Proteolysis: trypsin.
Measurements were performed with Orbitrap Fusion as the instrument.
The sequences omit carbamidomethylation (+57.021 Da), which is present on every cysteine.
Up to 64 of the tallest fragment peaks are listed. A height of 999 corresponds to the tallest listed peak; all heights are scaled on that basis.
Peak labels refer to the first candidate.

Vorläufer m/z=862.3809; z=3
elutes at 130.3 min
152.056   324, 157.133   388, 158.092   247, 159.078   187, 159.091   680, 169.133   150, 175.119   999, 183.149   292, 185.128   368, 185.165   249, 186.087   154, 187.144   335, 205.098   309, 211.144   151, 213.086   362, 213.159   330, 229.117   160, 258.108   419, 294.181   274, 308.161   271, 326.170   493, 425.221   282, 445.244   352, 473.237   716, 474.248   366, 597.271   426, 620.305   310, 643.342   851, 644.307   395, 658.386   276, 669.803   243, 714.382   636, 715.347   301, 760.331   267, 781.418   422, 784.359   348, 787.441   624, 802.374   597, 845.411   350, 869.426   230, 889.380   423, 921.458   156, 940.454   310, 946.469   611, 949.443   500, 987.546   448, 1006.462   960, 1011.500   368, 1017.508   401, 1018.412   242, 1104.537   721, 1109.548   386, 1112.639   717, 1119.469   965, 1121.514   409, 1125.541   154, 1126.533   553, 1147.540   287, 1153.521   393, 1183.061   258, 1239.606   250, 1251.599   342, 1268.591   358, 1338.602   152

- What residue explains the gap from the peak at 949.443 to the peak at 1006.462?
  With a residue mass of 57.021, glycine (G) matches the gap of 57.019.

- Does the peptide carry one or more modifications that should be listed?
  No, there is none to report.

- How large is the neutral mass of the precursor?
  (m/z − 1.00728) × 3 = 2584.121 Da.

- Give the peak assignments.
  y2: 294.181
y3: 425.221
y5: 597.271
y6: 760.331
y7: 889.380
y8: 1018.412
y9: 1119.469
b6: 644.307
b7: 715.347
b8: 802.374
b9: 949.443
b10: 1006.462
b11: 1153.521
b13: 1338.602
b13^2: 669.803
b15^2: 784.359
a11: 1125.541

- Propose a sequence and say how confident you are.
  VRESGDASFGFNAQTEEYGDMFK
Match confidence: 99%

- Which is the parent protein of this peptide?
  Chaperonin GroEL (groEL, Q5LV15, Ruegeria pomeroyi), residues 469 to 491.

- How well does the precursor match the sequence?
  The error is +1.3 ppm, given a calculated m/z of 862.3798.

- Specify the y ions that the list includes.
  y2, y3, y5, y6, y7, y8 and y9.